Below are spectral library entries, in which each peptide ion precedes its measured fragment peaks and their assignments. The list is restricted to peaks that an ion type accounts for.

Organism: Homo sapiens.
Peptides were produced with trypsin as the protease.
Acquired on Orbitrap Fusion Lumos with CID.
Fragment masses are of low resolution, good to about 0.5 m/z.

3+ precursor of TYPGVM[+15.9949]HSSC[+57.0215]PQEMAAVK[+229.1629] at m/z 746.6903
376.33 [0.59] "y1"
475.42 [0.71] "y2"
546.43 [0.75] "y3"
547.45 [0.04] "y3 iso1"
551.90 [0.24] "y8++"
617.55 [0.53] "y4 or b11++"
652.83 [0.13] "y16-H2O+++"
658.78 [1.00] "y16+++"
681.41 [0.07] "b12++"
730.53 [0.05] "y5-H2O"
802.49 [0.20] "b7 or b14-H2O++"
811.51 [0.35] "b14++"
838.00 [0.38] "b15-H2O++"
846.99 [0.43] "b15++"
860.90 [0.04] "y13++"
873.57 [0.49] "b16-H2O++"
877.61 [0.10] "y6"
882.53 [0.53] "b16++"
923.07 [0.27] "b17-H2O++"
931.90 [0.32] "b17++"
976.48 [0.04] "b9"
987.63 [0.45] "y16++"
1136.51 [0.18] "b10"
Probability: 98%

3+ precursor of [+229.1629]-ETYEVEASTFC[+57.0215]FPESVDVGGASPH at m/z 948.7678
340.21 [0.19] "y3"
490.88 [0.20] "b6++"
525.28 [0.44] "y6"
576.47 [0.23] "y12++"
624.35 [0.15] "y7"
650.12 [0.17] "y13++"
729.89 [0.16] "y14++"
739.37 [0.57] "y8"
740.42 [0.23] "y8 iso1"
752.44 [0.14] "b4"
838.57 [0.16] "y9 or b12-H2O++"
851.52 [0.26] "b5"
852.52 [0.11] "b5 iso1"
854.31 [0.09] "y16++"
925.49 [0.19] "y10"
926.54 [0.09] "y10 iso1"
980.49 [0.22] "b6"
981.52 [0.09] "b6 iso1"
1051.59 [0.39] "b7"
1052.61 [0.19] "b7 iso1"
1120.52 [0.10] "b8-H2O"
1138.58 [0.22] "b8"
1139.56 [0.16] "b8 iso1"
1151.62 [1.00] "y12"
1152.59 [0.71] "y12 iso1"
1160.99 [0.65] "b18++"
1217.94 [0.09] "b20++"
1221.59 [0.10] "b9-H2O"
1222.61 [0.09] "b9-H2O iso1"
1239.62 [0.15] "b9"
1253.55 [1.00] "b21++"
1298.66 [0.24] "y13"
1299.60 [0.24] "y13 iso1"
1368.67 [0.13] "b10-H2O"
1369.66 [0.11] "b10-H2O iso1"
1386.74 [0.31] "b10"
1387.75 [0.32] "b10 iso1"
1458.69 [0.15] "y14"
1546.70 [0.22] "b11"
1547.71 [0.19] "b11 iso1"
1693.76 [0.25] "b12"
Probability: 99%

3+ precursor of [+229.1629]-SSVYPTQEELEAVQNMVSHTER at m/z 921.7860
405.27 [0.07] "y3"
503.38 [0.26] "b3"
542.39 [0.21] "y4"
543.36 [0.07] "y4 iso1"
561.52 [0.16] "b8++"
626.00 [0.24] "b9++"
629.38 [0.46] "y5"
630.31 [0.13] "y5 iso1"
636.52 [0.11] "y11++"
666.46 [1.00] "b4"
667.44 [0.33] "b4 iso1"
728.42 [0.23] "y6"
729.46 [0.10] "y6 iso1"
747.23 [0.20] "b11++"
754.52 [0.43] "y19+++"
782.73 [0.18] "b12++"
859.47 [0.16] "y7"
864.53 [0.14] "b6"
953.24 [0.09] "b15++"
973.52 [0.28] "y8"
974.52 [0.17] "y8 iso1"
992.58 [0.17] "b7"
993.50 [0.09] "b7 iso1"
1018.92 [0.29] "b16++"
1049.81 [0.08] "y18++"
1084.57 [0.14] "y9-NH3"
1101.58 [0.43] "y9"
1102.57 [0.33] "y9 iso1"
1121.61 [0.12] "b8"
1122.67 [0.09] "b8 iso1"
1200.67 [0.23] "y10"
1201.70 [0.19] "y10 iso1"
1250.69 [0.23] "b9"
1251.73 [0.20] "b9 iso1"
1271.69 [0.17] "y11"
1295.62 [0.21] "b21++"
1363.77 [0.08] "b10"
1364.78 [0.07] "b10 iso1"
1400.66 [0.13] "y12"
1401.70 [0.11] "y12 iso1"
1492.78 [0.11] "b11"
1493.75 [0.10] "b11 iso1"
1563.83 [0.09] "b12"
1564.81 [0.10] "b12 iso1"
1662.91 [0.09] "b13"
Probability: 99%

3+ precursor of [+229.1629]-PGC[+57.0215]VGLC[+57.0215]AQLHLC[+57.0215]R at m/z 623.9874
293.22 [0.15] "y4++"
335.23 [0.21] "y2"
349.84 [0.07] "y5++"
448.33 [0.42] "y3"
487.30 [0.11] "b7++"
523.00 [0.09] "b8++"
529.35 [0.25] "y8++"
544.36 [0.22] "b3"
585.38 [1.00] "y4"
586.43 [0.11] "y4 iso1"
643.44 [0.36] "b4 or b10++"
698.47 [0.58] "y5"
699.46 [0.07] "y5 iso1"
700.44 [0.73] "b5"
701.37 [0.06] "b5 iso1"
712.01 [0.40] "b11++"
768.56 [0.25] "b12++"
785.48 [0.07] "a6"
809.49 [0.07] "y6-NH3"
813.53 [0.63] "b6"
814.49 [0.07] "b6 iso1"
826.52 [0.36] "y6"
848.59 [0.21] "b13++"
897.57 [0.32] "y7"
973.53 [0.18] "b7"
1044.57 [0.14] "b8"
1057.63 [0.24] "y8"
1172.65 [0.16] "b9"
1285.70 [0.16] "b10"
Probability: 99%